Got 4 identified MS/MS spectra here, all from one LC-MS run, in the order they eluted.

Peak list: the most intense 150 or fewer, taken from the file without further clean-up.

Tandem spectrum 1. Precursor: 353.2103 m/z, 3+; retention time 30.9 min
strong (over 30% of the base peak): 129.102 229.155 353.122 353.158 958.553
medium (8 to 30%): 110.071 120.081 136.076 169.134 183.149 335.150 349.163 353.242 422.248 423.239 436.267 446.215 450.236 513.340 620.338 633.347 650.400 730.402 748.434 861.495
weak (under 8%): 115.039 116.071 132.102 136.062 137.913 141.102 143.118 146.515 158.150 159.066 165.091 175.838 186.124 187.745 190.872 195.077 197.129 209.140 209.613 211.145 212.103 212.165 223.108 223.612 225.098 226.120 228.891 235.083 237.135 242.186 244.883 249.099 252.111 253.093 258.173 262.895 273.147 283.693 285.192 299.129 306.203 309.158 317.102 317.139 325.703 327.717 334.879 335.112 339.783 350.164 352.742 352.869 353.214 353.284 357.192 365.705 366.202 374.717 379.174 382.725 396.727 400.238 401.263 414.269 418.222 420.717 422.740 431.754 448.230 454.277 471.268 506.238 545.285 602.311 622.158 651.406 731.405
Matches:
* VPPNHVGKPL (0.99)
Molecular formula: C49H80N14O12
From protein: Protein FAM98A (FAM98A, Q8NCA5)
Residues whose order the peaks leave open: G7-K8
Peak identities:
ion	m/z
immonium H	110.07
y1	132.10
a2	169.13
b2	197.13
y2-H2O	211.15
y2	229.16
b5 2+	273.15
internal VGK	285.19
internal PPN	309.16
y6 2+	325.70
internal PNH	349.16
internal PNH iso1	350.16
y7 2+	382.73
y4	414.27
internal HVGK	422.25
y8-NH3 2+	422.74
internal PPNH	446.22
internal PNHV	448.23
y9-NH3 2+	471.27
y5	513.34
b5	545.29
internal PNHVGK	633.35
y6	650.40
y6 iso1	651.41
y8	861.50
y9	958.55

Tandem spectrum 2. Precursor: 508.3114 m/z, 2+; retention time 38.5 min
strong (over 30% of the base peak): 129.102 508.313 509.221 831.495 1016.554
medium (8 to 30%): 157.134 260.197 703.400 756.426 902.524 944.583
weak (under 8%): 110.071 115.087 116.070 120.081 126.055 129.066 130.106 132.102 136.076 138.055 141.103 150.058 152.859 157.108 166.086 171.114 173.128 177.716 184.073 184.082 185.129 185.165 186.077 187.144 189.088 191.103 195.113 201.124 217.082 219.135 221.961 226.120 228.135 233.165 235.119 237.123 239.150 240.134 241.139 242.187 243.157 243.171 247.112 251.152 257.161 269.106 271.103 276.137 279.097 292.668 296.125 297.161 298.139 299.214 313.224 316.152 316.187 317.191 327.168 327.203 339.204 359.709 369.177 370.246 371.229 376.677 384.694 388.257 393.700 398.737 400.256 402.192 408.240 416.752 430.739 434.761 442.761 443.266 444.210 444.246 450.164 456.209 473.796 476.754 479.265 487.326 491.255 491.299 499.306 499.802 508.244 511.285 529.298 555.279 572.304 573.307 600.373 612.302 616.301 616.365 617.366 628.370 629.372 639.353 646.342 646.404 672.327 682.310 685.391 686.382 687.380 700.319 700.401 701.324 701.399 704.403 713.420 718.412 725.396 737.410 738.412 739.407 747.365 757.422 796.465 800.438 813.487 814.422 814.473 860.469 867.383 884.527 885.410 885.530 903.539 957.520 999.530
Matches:
* ALKSEVQKL (0.99)
Molecular formula: C45H82N12O14
From protein: Kinectin (KTN1, Q86UP2)
Residues whose order the peaks leave open: none
Peak identities:
ion	m/z
y1	132.10
a2	157.13
b2	185.13
internal SE-CO	189.09
internal SE	217.08
internal VQ	228.14
y2-H2O	242.19
y2-NH3	243.17
internal QK	257.16
y2	260.20
internal SEV-H2O	298.14
b3	313.22
internal SEV	316.15
y3-H2O	370.25
y3-NH3	371.23
y3	388.26
b4	400.26
b8 2+	442.76
internal SEVQ	444.21
internal KSEV	444.25
y4	487.33
p-H2O 2+	499.31
p-NH3 2+	499.80
p 2+	508.31
b5-H2O	511.29
b5	529.30
a6	600.37
y5	616.37
y5 iso1	617.37
b6	628.37
b6 iso1	629.37
y6-H2O	685.39
y6-NH3	686.38
y6-NH3 iso1	687.38
y6	703.40
y6 iso1	704.40
b7-H2O	738.41
b7-NH3	739.41
b7	756.43
y7-H2O	813.49
y7-NH3	814.47
y7	831.50
b8	884.53
b8 iso1	885.53
y8	944.58

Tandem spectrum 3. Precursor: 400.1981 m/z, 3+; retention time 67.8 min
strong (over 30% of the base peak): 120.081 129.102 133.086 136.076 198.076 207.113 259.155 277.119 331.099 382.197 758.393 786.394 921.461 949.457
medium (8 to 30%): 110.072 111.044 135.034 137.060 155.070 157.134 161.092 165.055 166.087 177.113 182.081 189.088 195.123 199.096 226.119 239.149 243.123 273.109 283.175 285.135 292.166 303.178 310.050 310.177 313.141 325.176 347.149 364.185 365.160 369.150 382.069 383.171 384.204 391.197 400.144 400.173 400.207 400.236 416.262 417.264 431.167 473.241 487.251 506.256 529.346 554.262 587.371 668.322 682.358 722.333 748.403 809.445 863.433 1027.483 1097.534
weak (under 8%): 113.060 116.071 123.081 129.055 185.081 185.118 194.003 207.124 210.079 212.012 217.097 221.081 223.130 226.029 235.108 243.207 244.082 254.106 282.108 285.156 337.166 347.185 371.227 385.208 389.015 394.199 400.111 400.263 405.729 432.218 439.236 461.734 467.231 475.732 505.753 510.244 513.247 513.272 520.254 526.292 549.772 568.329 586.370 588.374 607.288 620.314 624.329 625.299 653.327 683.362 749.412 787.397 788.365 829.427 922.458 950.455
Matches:
* TSFDKFYKY (0.99)
Molecular formula: C59H79N11O16
From protein: Dual specificity mitogen-activated protein kinase kinase 4 (MAP2K4, P45985)
Residues whose order the peaks leave open: none
Peak identities:
ion	m/z
immonium F	120.08
immonium Y	136.08
a2	161.09
y1	182.08
b2	189.09
y2-H2O	292.17
y2	310.18
p-H2O 3+	394.20
y6 2+	432.22
y3	473.24
y7 2+	505.75
y4	620.31
y5	748.40
y5 iso1	749.41
y6	863.43
y8	1097.53
Probably mixed in: FHVEPGLQRL, charge 3, m/z 399.23; its peaks: b2 285.14, b3 384.20, y3 416.26, b4 513.25, y4 529.35, y5 586.37

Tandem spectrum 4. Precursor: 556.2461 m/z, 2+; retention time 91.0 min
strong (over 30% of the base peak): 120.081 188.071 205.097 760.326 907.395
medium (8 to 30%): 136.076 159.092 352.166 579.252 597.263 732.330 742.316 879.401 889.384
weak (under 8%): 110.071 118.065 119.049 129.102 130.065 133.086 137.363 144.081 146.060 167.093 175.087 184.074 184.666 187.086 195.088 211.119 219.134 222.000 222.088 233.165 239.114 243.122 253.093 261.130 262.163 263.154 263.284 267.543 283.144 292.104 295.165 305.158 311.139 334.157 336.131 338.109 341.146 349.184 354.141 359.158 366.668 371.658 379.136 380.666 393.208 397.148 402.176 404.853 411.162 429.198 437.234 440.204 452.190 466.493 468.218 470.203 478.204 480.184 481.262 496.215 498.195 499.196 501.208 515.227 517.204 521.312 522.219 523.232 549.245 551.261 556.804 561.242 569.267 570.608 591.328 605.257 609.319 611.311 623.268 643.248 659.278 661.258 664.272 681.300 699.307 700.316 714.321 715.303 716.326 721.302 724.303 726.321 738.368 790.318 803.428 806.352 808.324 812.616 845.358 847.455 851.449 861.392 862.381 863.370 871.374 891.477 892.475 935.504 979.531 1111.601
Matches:
* THDGSVYFW (0.99)
Molecular formula: C53H66N12O15
From protein: WD repeat and SOCS box-containing protein 1 (WSB1, Q9Y6I7)
Residues whose order the peaks leave open: T1-H2
Peak identities:
ion	m/z
immonium H	110.07
immonium F	120.08
immonium Y	136.08
immonium W	159.09
y1-H2O	187.09
y1	205.10
a2	211.12
b2	239.11
internal HD	253.09
internal YF-CO	283.14
internal YF	311.14
y2-H2O	334.16
b3-H2O	336.13
y2	352.17
b3	354.14
internal DGSV	359.16
b7-H2O 2+	371.66
b7 2+	380.67
internal HDGS	397.15
b4	411.16
a5	470.20
b5-H2O	480.18
b5	498.20
b5 iso1	499.20
y3	515.23
a6	569.27
b6-H2O	579.25
b6	597.26
a7	732.33
b7-H2O	742.32
b7	760.33
a8	879.40
b8-H2O	889.38
b8	907.40

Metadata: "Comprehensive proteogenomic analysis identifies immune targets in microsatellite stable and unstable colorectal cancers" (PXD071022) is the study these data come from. The analysed material came from Homo sapiens. Recorded for this sample: material: primary tumor tissue (colon); clinical group: colorectal adenocarcinoma; extract: HLA class I peptides (W6/32 immunoprecipitation). Sample preparation did not include digestion with a protease. Tandem mass spectra were obtained on Orbitrap Ascend.